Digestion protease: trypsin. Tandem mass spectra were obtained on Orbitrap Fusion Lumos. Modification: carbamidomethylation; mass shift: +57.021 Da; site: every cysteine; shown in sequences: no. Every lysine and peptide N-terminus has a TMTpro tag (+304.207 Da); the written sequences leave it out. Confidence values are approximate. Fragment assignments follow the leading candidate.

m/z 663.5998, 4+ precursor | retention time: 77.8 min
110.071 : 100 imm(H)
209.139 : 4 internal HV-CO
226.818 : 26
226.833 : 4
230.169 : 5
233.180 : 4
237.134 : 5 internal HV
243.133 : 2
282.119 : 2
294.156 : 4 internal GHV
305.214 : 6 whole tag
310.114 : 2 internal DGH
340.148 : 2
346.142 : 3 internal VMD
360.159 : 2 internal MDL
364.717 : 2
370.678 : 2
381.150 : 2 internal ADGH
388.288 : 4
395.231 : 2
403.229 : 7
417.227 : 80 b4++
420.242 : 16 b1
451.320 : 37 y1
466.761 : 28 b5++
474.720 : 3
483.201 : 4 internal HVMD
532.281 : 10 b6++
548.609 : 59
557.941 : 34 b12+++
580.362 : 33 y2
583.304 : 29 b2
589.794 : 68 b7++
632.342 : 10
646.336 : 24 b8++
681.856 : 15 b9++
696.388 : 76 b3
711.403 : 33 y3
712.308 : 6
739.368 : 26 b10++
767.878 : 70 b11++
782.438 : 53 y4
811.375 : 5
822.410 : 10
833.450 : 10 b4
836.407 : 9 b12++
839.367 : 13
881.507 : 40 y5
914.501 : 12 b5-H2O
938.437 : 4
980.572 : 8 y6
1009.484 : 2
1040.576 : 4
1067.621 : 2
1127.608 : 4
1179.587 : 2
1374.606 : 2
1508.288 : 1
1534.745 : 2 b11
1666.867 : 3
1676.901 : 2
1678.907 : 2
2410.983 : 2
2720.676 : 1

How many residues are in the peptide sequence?
The peptide has 18 residues.

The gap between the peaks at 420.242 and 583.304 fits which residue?
The observed gap, 163.062, agrees with the residue mass of tyrosine (Y), 163.063.

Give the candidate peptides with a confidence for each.
- DYIHVMDLADGHVVAMEK (confidence 0.99)

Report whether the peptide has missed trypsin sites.
None were missed.

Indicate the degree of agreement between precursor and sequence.
The m/z should be 663.6009 in theory, so the error is -1.6 ppm.

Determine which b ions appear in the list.
b1, b2, b3, b4, b5, b6, b7, b8, b9, b10, b11 and b12.

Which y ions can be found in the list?
y1, y2, y3, y4, y5 and y6.